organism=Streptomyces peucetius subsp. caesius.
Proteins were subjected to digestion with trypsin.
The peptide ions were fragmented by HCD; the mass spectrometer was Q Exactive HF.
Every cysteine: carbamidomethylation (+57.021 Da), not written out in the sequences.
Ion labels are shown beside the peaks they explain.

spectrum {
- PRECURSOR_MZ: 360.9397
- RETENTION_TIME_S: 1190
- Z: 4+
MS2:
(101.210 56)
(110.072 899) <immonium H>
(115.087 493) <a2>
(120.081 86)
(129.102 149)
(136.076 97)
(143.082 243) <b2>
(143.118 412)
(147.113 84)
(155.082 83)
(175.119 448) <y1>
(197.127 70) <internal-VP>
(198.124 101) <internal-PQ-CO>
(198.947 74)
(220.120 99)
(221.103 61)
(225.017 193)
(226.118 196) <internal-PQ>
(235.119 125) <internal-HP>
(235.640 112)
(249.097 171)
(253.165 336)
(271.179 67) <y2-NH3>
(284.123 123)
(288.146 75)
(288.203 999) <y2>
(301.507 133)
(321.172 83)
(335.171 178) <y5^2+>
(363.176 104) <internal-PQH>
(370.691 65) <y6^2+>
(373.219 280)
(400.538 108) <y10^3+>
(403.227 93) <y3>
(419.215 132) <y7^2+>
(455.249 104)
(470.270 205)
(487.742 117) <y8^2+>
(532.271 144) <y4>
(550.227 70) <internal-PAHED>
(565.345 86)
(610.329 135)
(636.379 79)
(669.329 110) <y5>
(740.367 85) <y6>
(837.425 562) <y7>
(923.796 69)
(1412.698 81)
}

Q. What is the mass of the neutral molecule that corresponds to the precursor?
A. Multiplying (m/z − 1.00728) by 4 gives a neutral mass of 1439.730 Da.

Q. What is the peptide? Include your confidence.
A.
1. AAVPQHPAHEDLR (prob. 0.99)

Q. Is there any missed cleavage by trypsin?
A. Zero.

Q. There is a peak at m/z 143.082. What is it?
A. m/z 143.082 is b2: the first 2 residues (AA), charge 1+.